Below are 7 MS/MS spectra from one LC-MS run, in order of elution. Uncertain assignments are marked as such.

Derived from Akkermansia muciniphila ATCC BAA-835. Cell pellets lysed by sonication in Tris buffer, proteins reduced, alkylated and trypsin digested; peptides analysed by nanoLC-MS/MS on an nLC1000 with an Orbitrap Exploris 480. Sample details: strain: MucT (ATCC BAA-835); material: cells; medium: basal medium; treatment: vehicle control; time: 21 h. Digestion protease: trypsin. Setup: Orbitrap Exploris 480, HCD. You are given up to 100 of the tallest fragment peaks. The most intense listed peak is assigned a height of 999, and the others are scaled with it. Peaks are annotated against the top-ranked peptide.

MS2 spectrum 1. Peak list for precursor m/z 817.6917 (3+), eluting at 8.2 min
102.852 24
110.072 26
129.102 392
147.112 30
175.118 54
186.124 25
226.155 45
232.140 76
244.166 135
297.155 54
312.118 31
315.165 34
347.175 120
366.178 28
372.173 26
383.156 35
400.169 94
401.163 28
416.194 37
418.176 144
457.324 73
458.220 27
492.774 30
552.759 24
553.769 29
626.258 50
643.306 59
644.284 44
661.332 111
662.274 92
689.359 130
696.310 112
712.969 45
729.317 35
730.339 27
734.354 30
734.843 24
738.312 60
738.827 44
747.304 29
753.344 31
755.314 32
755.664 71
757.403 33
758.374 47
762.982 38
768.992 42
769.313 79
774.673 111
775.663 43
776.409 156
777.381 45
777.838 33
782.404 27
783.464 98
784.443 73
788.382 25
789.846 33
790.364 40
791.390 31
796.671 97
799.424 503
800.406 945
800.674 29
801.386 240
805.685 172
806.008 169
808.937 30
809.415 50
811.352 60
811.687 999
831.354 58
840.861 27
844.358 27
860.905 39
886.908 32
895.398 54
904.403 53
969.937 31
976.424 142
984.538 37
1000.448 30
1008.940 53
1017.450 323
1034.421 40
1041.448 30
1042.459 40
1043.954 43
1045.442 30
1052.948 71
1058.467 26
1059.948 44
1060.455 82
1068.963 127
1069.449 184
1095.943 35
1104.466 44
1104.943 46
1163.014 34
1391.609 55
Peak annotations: y1 +K 147.112; y2 +P 244.166; y3 +C 347.175; y6 +PCD 662.274; y7 +K 790.364; y9 +GE 976.424; y10++ +K 552.759; y13 +PCS 1391.609; y13++ 696.310; y17++ 904.403; y19++ +PE 1017.450; y20++ +C 1068.963; y20+++ 712.969; y22+++ +GK 774.673; b3 +EGK 315.165; b4 +C 418.176; b10 1060.455; b16++ 831.354; b17++ +K 895.398; b20++ +PCD 1052.948; b21++ +C 1104.466; y1-H2O 129.102; y2-H2O 226.155; y19-NH3++ 1008.940; y20-H2O++ 1059.948; b3-H2O 297.155; b4-H2O 400.169; b6-H2O 626.258; b10-H2O 1042.459; b14-H2O++ 729.317; b20-H2O++ 1043.954; b21-NH3++ 1095.943; precursor-H2O+++ 811.687; int PCSK 416.194
Proposed sequence: EGKCPEKCGQPCSKGEKPCDCPK
Confidence in the match: secure
Elemental formula: C98H163N29O34S5
Mass error: +0.5 ppm
Backbone bonds with an ion: 12 of 22

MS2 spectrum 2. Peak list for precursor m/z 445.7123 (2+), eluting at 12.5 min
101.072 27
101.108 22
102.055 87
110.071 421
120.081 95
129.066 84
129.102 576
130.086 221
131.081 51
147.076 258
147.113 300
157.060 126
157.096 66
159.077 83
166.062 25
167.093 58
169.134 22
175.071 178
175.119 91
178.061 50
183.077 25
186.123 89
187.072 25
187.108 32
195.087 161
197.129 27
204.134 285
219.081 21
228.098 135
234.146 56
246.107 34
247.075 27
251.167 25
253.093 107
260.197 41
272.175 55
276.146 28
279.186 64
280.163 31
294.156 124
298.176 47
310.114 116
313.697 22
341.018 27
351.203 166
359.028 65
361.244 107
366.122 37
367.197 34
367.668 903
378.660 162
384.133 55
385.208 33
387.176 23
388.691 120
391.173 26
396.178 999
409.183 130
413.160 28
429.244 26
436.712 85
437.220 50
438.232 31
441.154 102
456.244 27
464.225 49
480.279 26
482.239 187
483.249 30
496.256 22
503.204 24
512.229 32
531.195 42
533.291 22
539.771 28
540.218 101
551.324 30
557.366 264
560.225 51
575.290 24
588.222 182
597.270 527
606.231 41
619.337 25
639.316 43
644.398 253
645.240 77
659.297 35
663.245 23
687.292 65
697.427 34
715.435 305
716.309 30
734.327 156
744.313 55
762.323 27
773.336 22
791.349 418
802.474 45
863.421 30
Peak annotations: y1 +K 147.113; y2 +G 204.134; y3 +F 351.203; y4 +M 482.239; y5 +D 597.270; y6 +H 734.327; y6++ 367.668; y7 +G 791.349; y7++ 396.178; b2 +VG 157.096; b3 +H 294.156; b4 +D 409.183; b5 +M 540.218; b6 +F 687.292; b7 +G 744.313; y1-NH3 130.086; y2-H2O 186.123; y2-NH3 187.108; y7-H2O 773.336; y7-H2O++ 387.176; b3-H2O 276.146; b4-H2O 391.173; a2 129.102; a5 512.229; a6 659.297; int GH-CO 167.093; int GH 195.087; int DM-CO 219.081; int DM 247.075; int HD 253.093; int GHD 310.114; int HDM 384.133; int GHDM 441.154; imm. K 101.108; imm. H 110.071; imm. F 120.081
Proposed sequence: VGHDMFGK
Confidence in the match: secure
Elemental formula: C39H59N11O11S
Mass error: -1.8 ppm
Backbone bonds with an ion: 7 of 7
Probable second peptide in the scan: SSASPVTIK/2 at m/z 445.25, with b2 175.071; b3 246.107; y2 260.197; y3 361.244; y5 557.366; y6 644.398; y7 715.435

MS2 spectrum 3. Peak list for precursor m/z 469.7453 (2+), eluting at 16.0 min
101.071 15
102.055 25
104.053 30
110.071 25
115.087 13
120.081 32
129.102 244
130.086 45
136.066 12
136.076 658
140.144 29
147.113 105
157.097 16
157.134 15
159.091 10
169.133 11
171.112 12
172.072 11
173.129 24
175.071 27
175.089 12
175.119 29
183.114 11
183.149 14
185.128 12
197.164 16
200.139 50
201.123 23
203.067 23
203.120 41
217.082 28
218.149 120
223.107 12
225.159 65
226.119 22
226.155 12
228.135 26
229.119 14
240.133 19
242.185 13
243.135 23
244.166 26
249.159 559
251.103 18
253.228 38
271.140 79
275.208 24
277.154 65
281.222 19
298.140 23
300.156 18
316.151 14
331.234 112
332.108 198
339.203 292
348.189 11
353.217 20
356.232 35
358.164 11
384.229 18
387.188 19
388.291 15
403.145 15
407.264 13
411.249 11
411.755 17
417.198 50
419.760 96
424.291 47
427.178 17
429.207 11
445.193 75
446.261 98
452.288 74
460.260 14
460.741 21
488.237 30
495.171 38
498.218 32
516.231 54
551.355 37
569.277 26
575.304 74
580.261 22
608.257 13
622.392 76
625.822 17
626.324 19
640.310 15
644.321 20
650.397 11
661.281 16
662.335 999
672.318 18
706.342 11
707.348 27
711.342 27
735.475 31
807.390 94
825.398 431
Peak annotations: y1 +K 147.113; y2 +A 218.149; y3 +L 331.234; y4 +D 446.261; y5 +E 575.304; y6 +S 662.335; y7 +Y 825.398; b2 +LY 277.154; b5 +SED 608.257; y1-H2O 129.102; y1-NH3 130.086; y2-H2O 200.139; y2-NH3 201.123; y6-H2O 644.321; y7-H2O 807.390; a2 249.159; a5 580.261; precursor-H2O++ 460.741; int LA-CO 157.134; int LA 185.128; int SE 217.082; int YS-CO 223.107; int DL 229.119; int YS 251.103; int DLA 300.156; int SED 332.108; int SEDL 445.193; int YSED 495.171; imm. E 102.055; imm. Y 136.076
Proposed sequence: LYSEDLAK
Confidence in the match: secure
Elemental formula: C42H67N9O15
Mass error: +0.4 ppm
Backbone bonds with an ion: 7 of 7

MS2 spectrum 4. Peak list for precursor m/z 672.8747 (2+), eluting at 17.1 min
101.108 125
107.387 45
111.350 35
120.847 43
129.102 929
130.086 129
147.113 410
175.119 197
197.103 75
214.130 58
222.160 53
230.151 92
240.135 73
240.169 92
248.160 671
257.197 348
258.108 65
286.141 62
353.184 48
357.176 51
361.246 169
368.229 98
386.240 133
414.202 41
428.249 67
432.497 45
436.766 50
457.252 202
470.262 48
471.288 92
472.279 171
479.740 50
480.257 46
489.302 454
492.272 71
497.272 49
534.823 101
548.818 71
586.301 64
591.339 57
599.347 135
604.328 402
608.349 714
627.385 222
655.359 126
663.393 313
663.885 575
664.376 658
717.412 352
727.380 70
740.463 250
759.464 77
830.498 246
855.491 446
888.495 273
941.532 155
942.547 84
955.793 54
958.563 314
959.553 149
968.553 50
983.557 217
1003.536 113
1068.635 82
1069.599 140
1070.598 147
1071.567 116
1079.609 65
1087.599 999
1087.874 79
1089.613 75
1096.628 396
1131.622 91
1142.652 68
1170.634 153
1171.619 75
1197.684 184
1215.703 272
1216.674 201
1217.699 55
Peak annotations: y1 +R 175.119; y7 759.464; y8 +E 888.495; y9 +D 1003.536; y10 +K 1131.622; b2 +GR 214.130; b4 +KD 457.252; b5 +E 586.301; b9++ 479.740; b10 +L 1071.567; b11 +V 1170.634; b2-NH3 197.103; imm. K 101.108
Proposed sequence: GRKDEAMAVLVR
Confidence in the match: probable
Elemental formula: C56H101N19O17S
Mass error: +0.4 ppm
Backbone bonds with an ion: 7 of 11
Probable second peptide in the scan: KKEQLIDQLTK/2 at m/z 672.40, with y1 147.113; y2 248.160; b2 257.197; y3 361.246; b3 386.240; y4 489.302; y5 604.328; b5 627.385; y6 717.412; b6 740.463; y7 830.498; b7 855.491; y8 958.563; b8 983.557; y9 1087.599; b10 1197.684; y10 1215.703

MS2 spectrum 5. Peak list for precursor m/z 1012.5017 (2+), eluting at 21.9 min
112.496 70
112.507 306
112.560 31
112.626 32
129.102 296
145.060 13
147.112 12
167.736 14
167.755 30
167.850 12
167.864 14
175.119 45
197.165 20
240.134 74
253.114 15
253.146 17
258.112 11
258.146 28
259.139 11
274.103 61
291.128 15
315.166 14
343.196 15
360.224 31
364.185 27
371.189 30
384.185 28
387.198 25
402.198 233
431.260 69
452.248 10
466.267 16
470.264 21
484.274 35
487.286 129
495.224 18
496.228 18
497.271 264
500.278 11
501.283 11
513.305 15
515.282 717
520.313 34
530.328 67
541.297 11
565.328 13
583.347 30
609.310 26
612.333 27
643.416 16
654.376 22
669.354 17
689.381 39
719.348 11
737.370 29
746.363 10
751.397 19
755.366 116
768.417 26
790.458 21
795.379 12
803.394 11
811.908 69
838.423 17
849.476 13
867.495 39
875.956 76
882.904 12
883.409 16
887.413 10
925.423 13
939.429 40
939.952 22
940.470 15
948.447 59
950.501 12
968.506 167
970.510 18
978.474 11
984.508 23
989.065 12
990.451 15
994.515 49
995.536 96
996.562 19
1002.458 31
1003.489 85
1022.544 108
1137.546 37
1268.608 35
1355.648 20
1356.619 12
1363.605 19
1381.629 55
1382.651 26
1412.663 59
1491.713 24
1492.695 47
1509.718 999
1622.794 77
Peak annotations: y1 +K 147.112; y4 +PYL 520.313; y6 +NR 790.458; y8 +TM 1022.544; y10 +MD 1268.608; y11 +S 1355.648; y12 +G 1412.663; y13 +P 1509.718; y13++ 755.366; y14 +L 1622.794; y14++ 811.908; y15++ +K 875.956; y16++ +E 940.470; b2 +SG 145.060; b3 +E 274.103; b4 +K 402.198; b5 +L 515.282; b6 +P 612.333; b7 +G 669.354; b10 +SMD 1002.458; b16++ 882.904; y1-H2O 129.102; y13-H2O 1491.713; y13-NH3 1492.695; y13-H2O++ 746.363; y14-NH3++ 803.394; b4-H2O 384.185; b5-H2O 497.271; a5 487.286; precursor-H2O++ 1003.489; int EK-H2O 240.134; int EK 258.146; int GEK 315.166; b16++ isotope 883.409
Proposed sequence: SGEKLPGSMDTMNRPYLK
Confidence in the match: secure
Elemental formula: C86H142N24O28S2
Mass error: +1.1 ppm
Backbone bonds with an ion: 12 of 17

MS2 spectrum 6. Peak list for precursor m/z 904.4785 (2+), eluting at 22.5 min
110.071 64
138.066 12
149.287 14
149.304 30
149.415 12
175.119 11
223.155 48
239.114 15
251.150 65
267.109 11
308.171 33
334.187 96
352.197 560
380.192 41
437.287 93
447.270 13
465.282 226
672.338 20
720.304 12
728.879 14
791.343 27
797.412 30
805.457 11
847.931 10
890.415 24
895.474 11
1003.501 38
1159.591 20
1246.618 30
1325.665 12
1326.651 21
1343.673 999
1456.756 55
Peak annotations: y1 +R 175.119; y13 1343.673; y13++ 672.338; y14 +L 1456.756; y14++ 728.879; y15++ +H 797.412; y16++ +T 847.931; b3 +LTH 352.197; b4 +L 465.282; y13-H2O 1325.665; y13-NH3 1326.651; b3-H2O 334.187; b4-H2O 447.270; a4 437.287; precursor-H2O++ 895.474; int HL-CO 223.155; int TH 239.114; int HL 251.150; int VAH 308.171; imm. H 110.071
Proposed sequence: LTHLSEVAHIGSSLGMR
Confidence in the match: favoured

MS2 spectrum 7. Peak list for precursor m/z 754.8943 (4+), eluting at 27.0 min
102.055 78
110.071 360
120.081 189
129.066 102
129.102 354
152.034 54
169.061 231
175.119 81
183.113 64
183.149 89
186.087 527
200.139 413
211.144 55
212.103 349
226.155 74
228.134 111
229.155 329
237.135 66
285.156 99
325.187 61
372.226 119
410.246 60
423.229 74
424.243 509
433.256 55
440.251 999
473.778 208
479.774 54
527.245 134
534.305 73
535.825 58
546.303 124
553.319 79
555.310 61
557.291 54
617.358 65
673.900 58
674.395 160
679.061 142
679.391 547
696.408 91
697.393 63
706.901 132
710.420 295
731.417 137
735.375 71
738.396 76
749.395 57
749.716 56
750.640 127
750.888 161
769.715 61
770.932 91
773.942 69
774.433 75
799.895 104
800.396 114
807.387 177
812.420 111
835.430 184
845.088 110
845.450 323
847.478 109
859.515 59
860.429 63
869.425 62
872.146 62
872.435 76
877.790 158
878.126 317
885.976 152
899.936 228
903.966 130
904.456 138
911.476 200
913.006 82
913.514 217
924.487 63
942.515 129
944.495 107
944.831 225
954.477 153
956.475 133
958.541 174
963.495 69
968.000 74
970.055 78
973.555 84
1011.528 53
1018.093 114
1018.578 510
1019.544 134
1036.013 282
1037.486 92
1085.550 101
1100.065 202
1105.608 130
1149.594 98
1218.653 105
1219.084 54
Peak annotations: y1 +R 175.119; y5 546.303; y6 +K 674.395; y7 +G 731.417; y8 +N 845.450; y8++ 423.229; y9 +L 958.541; y9++ 479.774; y10 +F 1105.608; y10++ 553.319; y16++ 860.429; y17++ +S 903.966; y18++ +T 954.477; y19++ +Y 1036.013; y20++ +V 1085.550; y21+++ +H 769.715; y26+++ 944.495; y27+++ +G 963.495; b7 710.420; b8 +H 847.478; b8++ 424.243; b9++ +V 473.778; b10++ +Y 555.310; b14++ 735.375; b15++ +E 799.895; b17++ +AE 899.936; b18++ +L 956.475; precursor-NH3++++ 750.640; int GQV 285.156; int PVHV 433.256; imm. E 102.055; imm. H 110.071; imm. F 120.081; precursor-NH3++++ isotope 750.888; b15++ isotope 800.396; y26+++ isotope 944.831
Proposed sequence: KGQVTPVHVYTSGDEAELFLNGKSQGVR
Confidence in the match: secure
Elemental formula: C132H210N38O43
Mass error: +2.2 ppm
Backbone bonds with an ion: 18 of 27